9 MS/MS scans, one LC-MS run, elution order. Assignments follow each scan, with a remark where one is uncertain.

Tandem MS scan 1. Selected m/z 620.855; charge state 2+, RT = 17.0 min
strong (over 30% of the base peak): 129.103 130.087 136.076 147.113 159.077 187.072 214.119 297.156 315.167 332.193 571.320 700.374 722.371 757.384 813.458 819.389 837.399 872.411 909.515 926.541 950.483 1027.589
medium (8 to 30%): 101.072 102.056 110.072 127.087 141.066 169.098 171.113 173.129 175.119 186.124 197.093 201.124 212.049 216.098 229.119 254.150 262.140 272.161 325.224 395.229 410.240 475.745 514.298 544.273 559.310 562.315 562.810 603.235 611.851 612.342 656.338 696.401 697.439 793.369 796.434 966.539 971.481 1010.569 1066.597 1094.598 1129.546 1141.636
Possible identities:
  VNTLIRPDGQK, probability 0.99
PTMs: none
Fragment annotation: 129.103 (y1-H2O), 147.113 (y1), 214.119 (b2), 1027.589 (y9), 813.458 (y7), 909.515 (b8), 315.167 (b3), 332.193 (y3), 571.320 (y10^2), 926.541 (y8), 130.087 (y1-NH3), 700.374 (y6), 297.156 (b3-H2O), 1094.598 (b10), 1141.636 (y10), 612.342 (p-NH3^2), 544.273 (y5), 514.298 (y9^2), 197.093 (b2-NH3), 186.124 (a2), 611.851 (p-H2O^2), 562.810 (y10-NH3^2), 697.439 (b6), 216.098 (int NT), 796.434 (y7-NH3), 562.315 (y10-H2O^2), 966.539 (b9), 1010.569 (y9-NH3), 1066.597 (a10), 101.072 (Q immonium), 410.240 (b4-H2O)

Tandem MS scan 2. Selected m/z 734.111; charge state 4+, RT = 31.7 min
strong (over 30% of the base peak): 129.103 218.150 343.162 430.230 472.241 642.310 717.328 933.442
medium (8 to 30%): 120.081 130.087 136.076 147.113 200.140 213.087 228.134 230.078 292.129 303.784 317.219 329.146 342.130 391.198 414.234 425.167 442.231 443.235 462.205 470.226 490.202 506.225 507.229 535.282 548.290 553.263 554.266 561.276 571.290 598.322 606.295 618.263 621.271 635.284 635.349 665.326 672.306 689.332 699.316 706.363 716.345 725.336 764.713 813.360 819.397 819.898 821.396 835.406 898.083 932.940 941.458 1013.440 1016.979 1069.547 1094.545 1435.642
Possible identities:
  KIDDPEDKKPEDWDKPQNIPDPDAK, probability 0.90
PTMs: none
Fragment annotation: 430.230 (y4), 129.103 (y1-H2O), 218.150 (y2), 933.442 (y16^2 13C), 472.241 (b4), 642.310 (y6), 932.940 (y16^2), 147.113 (y1), 835.406 (b21^3), 1094.545 (y10), 813.360 (b7), 821.396 (y21^3), 535.282 (b9^2), 819.898 (y14^2), 200.140 (y2-H2O), 941.458 (b8), 470.226 (int PEDK), 764.713 (b19^3), 598.322 (int PEDKK), 342.130 (int DPE), 1069.547 (b9), 665.326 (int PQNIPD), 898.083 (y23^3), 425.167 (int PDPD), 130.087 (y1-NH3)

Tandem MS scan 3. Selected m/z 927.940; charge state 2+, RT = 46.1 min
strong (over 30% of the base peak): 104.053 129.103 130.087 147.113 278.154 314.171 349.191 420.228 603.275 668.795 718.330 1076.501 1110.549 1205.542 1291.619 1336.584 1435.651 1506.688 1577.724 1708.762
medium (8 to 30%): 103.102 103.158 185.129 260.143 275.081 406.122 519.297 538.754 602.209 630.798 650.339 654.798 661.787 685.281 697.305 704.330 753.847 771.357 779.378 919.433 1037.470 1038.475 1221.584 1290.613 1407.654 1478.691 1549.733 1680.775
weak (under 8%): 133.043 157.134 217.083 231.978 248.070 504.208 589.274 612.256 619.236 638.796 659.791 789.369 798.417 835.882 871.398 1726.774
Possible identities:
  LAEQAERYDEMVAAMK, probability 0.99
PTMs: none
Fragment annotation: 278.154 (y2), 603.275 (b10^2), 147.113 (y1), 420.228 (y4), 349.191 (y3), 1577.724 (b14), 1336.584 (b11), 668.795 (b11^2), 129.103 (y1-H2O), 1205.542 (b10), 104.053 (M immonium), 1506.688 (b13), 1435.651 (b12), 1076.501 (b9), 130.087 (y1-NH3), 314.171 (b3), 1708.762 (b15), 718.330 (b12^2), 1407.654 (a12), 1549.733 (a14), 519.297 (y5), 753.847 (b13^2), 771.357 (y13^2), 1478.691 (a13), 185.129 (b2), 1680.775 (a15), 779.378 (y7), 919.433 (p-NH3^2), 260.143 (y2-H2O), 538.754 (b9^2), 650.339 (y6), 835.882 (y14^2), 789.369 (b14^2), 871.398 (y15^2), 659.791 (b11-H2O^2), 157.134 (a2), 798.417 (b7)

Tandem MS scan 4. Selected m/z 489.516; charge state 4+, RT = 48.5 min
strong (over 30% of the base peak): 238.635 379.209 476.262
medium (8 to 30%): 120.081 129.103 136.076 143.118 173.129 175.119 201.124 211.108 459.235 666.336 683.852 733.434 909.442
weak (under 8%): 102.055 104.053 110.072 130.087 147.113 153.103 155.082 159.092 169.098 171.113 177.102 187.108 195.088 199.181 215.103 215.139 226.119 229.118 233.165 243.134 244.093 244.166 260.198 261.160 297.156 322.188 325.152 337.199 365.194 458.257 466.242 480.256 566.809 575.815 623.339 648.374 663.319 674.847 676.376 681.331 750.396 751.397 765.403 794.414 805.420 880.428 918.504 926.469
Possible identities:
  GLGHTGGTLDKLESIPGFR, probability 0.99
PTMs: none
Fragment annotation: 476.262 (y4), 238.635 (y4^2), 379.209 (y3), 120.081 (F immonium), 143.118 (a2), 175.119 (y1), 909.442 (b10), 173.129 (int SI-CO), 201.124 (int SI), 459.235 (y4-NH3), 683.852 (b14^2), 171.113 (b2), 110.072 (H immonium), 794.414 (b9), 243.134 (int LE), 365.194 (b4), 195.088 (int GH), 215.139 (int TL), 102.055 (E immonium), 337.199 (a4), 674.847 (b14-H2O^2), 566.809 (b12-H2O^2), 466.242 (b5), 681.331 (b8), 322.188 (y2), 229.118 (int LD), 805.420 (y7), 153.103 (b2-H2O), 155.082 (int PG), 676.376 (y6), 575.815 (b12^2), 663.319 (b8-H2O), 918.504 (y8)

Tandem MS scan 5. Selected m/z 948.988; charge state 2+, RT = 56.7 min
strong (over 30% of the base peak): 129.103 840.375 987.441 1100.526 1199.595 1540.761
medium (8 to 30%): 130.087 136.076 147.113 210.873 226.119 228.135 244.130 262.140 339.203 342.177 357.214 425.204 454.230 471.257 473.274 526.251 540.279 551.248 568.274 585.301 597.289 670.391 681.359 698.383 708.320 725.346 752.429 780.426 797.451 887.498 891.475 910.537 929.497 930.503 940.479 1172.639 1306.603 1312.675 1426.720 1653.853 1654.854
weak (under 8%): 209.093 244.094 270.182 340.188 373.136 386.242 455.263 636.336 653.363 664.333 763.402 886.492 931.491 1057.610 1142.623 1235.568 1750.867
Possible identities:
  DKLNNLVLFDQATYDK, probability 0.99
PTMs: none
Fragment annotation: 1100.526 (y9), 1199.595 (y10), 987.441 (y8), 129.103 (y1-H2O), 840.375 (y7), 1540.761 (y13), 425.204 (y3), 226.119 (b2-H2O), 940.479 (p-NH3^2), 339.203 (b3-H2O), 526.251 (y4), 357.214 (b3), 147.113 (y1), 1312.675 (y11), 244.130 (b2), 1426.720 (y12), 725.346 (y6), 681.359 (b6-NH3), 797.451 (b7), 136.076 (Y immonium), 262.140 (y2), 1654.854 (y14 13C), 597.289 (y5), 568.274 (b5-NH3), 471.257 (b4), 454.230 (b4-NH3), 780.426 (b7-NH3), 698.383 (b6), 342.177 (int LNN), 1653.853 (y14), 910.537 (b8), 1172.639 (b10), 670.391 (a6), 891.475 (y15^2), 130.087 (y1-NH3), 585.301 (b5), 228.135 (int LN), 708.320 (y6-NH3), 455.263 (int LNNL), 1057.610 (b9), 244.094 (int DQ), 1750.867 (b15), 340.188 (b3-NH3)

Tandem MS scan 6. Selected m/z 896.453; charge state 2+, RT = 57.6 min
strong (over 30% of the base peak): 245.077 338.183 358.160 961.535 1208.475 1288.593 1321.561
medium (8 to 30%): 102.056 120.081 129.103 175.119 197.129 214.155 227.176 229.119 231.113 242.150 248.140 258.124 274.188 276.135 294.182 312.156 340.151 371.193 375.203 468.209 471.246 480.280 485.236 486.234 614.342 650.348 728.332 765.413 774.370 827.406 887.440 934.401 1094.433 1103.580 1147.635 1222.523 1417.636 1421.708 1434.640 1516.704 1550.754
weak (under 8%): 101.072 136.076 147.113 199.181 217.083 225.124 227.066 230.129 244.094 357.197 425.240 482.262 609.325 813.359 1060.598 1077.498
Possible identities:
  QLEGGC(cam)SVPVGVESVFK, probability 0.99
PTMs: carbamidomethylation on C6
Fragment annotation: 961.535 (y9), 214.155 (a2), 468.209 (b5-NH3), 887.440 (p-H2O^2), 765.413 (y7), 242.150 (b2), 294.182 (y2), 1421.708 (y14), 1147.635 (y11), 102.056 (E immonium), 371.193 (b3), 120.081 (F immonium), 480.280 (y4), 1550.754 (y15), 485.236 (b5), 129.103 (y1-H2O), 1060.598 (y10), 147.113 (y1), 244.094 (int EGG), 813.359 (b8-H2O), 482.262 (int PVGVE), 609.325 (y5), 225.124 (b2-NH3), 101.072 (a1)
Likely co-fragmented peptide: EDILINC(cam)C(cam)C(cam)PGWVR, charge 2, m/z 896.40; its peaks: 175.119 (y1), 245.077 (b2), 274.188 (y2), 358.160 (b3), 471.246 (b4), 614.342 (y5), 774.370 (y6), 934.401 (y7), 1094.433 (y8), 1208.475 (y9), 1321.561 (y10), 1434.640 (y11)

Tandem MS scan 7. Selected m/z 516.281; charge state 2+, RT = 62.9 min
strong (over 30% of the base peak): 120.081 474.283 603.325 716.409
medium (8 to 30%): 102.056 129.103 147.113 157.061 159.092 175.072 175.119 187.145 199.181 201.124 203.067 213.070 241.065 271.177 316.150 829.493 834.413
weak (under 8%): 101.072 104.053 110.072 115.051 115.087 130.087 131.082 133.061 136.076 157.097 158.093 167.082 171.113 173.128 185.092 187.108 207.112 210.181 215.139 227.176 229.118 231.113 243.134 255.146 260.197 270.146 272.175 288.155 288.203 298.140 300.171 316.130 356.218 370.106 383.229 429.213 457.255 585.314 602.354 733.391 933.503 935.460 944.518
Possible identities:
  SDIIEWLR, probability 0.99
PTMs: none
Fragment annotation: 716.409 (y5), 603.325 (y4), 474.283 (y3), 829.493 (y6), 175.119 (y1), 203.067 (b2), 316.150 (b3), 199.181 (int II-CO), 175.072 (a2), 201.124 (int DI-CO), 102.056 (E immonium), 159.092 (W immonium), 271.177 (y2-NH3), 243.134 (int IE), 585.314 (y4-H2O), 227.176 (int II), 288.155 (a3), 288.203 (y2), 215.139 (int IE-CO), 429.213 (int IEW), 457.255 (y3-NH3), 272.175 (int WL-CO), 158.093 (y1-NH3), 356.218 (int IIE), 229.118 (int DI), 298.140 (b3-H2O), 944.518 (y7), 316.130 (int EW), 300.171 (int WL)

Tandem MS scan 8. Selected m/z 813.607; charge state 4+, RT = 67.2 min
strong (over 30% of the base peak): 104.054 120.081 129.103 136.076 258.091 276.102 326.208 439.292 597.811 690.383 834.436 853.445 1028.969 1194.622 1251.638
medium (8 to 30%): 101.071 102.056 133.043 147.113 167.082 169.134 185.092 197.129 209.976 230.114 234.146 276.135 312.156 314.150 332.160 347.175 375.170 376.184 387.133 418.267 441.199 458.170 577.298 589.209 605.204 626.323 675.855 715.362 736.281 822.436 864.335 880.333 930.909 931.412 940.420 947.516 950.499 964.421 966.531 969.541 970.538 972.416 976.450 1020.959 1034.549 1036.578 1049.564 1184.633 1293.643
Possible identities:
  C(cam)PEAMFQPSFLGMESAGIHETC(cam)YNSIM(ox)K, probability 0.80
  C(cam)PEAMFQPSFLGM(ox)ESAGIHETC(cam)YNSIMK, probability 0.05
Localization is not certain.
Fragment annotation under the best match: 120.081 (F immonium), 136.076 (Y immonium), 1028.969 (y18^2), 258.091 (b2), 104.054 (M immonium), 129.103 (y1-H2O), 864.335 (b7), 972.416 (y17^2), 102.056 (E immonium), 589.209 (b5), 147.113 (y1), 931.412 (y7), 940.420 (y17-CH4SO^2), 458.170 (b4), 101.071 (Q immonium), 736.281 (b6), 332.160 (int PSF), 387.133 (b3), 314.150 (int PSF-H2O), 133.043 (a1)

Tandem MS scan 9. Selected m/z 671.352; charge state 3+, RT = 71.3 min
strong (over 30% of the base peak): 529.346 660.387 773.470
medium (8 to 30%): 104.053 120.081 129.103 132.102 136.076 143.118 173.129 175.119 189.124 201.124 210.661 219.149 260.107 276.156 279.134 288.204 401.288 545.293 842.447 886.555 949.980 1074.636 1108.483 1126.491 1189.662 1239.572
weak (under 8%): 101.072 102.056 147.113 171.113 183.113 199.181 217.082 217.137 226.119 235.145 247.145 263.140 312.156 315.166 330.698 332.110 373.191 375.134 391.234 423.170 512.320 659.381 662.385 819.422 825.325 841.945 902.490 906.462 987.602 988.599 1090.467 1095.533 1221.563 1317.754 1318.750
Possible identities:
  LSEDSYKDSTLIMQLLR, probability 0.99
PTMs: none
Fragment annotation: 660.387 (y5), 773.470 (y6), 529.346 (y4), 173.129 (a2), 175.119 (y1), 201.124 (b2), 1189.662 (y10), 136.076 (Y immonium), 401.288 (y3), 1239.572 (b11), 949.980 (y16^2), 886.555 (y7), 1126.491 (b10), 1108.483 (b10-H2O), 260.107 (int MQ), 1074.636 (y9), 288.204 (y2), 842.447 (y14^2 13C), 104.053 (M immonium), 102.056 (E immonium), 906.462 (y15^2), 659.381 (y11^2), 101.072 (Q immonium), 183.113 (b2-H2O), 312.156 (b3-H2O), 332.110 (int SED), 1318.750 (y11 13C), 1317.754 (y11), 988.599 (y8 13C), 841.945 (y14^2), 512.320 (y4-NH3), 1221.563 (b11-H2O), 217.082 (int SE), 330.698 (y5^2), 373.191 (int IMQ), 987.602 (y8)

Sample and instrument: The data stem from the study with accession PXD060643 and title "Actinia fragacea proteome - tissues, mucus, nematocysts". Taxon: Actinia fragacea. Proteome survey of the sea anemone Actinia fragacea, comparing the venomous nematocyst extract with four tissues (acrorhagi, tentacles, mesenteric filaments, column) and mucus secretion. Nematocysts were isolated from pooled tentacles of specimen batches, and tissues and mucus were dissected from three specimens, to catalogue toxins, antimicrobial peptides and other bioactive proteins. Sample conditions: extract: SDT buffer protein extract, trypsin digest. enzyme=trypsin. Spectra were acquired by HCD fragmentation; the instrument was Q Exactive HF.